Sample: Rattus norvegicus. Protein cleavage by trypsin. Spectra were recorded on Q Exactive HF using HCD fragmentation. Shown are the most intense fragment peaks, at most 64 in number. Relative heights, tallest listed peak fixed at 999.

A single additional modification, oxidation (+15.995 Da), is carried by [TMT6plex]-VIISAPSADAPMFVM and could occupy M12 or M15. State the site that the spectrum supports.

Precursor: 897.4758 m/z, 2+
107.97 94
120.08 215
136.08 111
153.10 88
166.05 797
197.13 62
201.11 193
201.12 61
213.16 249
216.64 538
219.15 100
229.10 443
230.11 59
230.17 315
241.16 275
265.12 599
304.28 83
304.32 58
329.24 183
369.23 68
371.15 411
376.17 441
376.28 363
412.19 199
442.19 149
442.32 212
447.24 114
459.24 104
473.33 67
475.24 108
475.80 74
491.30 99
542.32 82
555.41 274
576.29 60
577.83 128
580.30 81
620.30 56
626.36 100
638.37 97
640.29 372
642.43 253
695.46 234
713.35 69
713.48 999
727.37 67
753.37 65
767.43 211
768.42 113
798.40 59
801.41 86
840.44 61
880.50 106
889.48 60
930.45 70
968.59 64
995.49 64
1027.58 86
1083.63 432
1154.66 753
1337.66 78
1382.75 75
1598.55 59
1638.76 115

The modification sits at M15, so the peptide is [TMT6plex]-VIISAPSADAPMFVM[Oxidation]. Agreement with y1 at 166.05, y2 at 265.12 and y3 at 412.19 is found for M15 but not for M12.

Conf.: high
Matched peaks: [(166.05, "y1"), (265.12, "y2"), (412.19, "y3"), (640.29, "y5"), (329.24, "b1"), (442.32, "b2"), (555.41, "b3"), (642.43, "b4"), (713.48, "b5"), (968.59, "b8"), (1083.63, "b9"), (1154.66, "b10"), (1382.75, "b12"), (201.12, "y2-CH4SO"), (576.29, "y5-CH4SO"), (695.46, "b5-H2O"), (201.11, "int PM-CO"), (229.10, "int PM"), (371.15, "int PSAD"), (376.17, "int PMF"), (442.19, "int PSADA"), (475.24, "int PMFV"), (120.08, "immonium F"), (230.17, "tag ion")]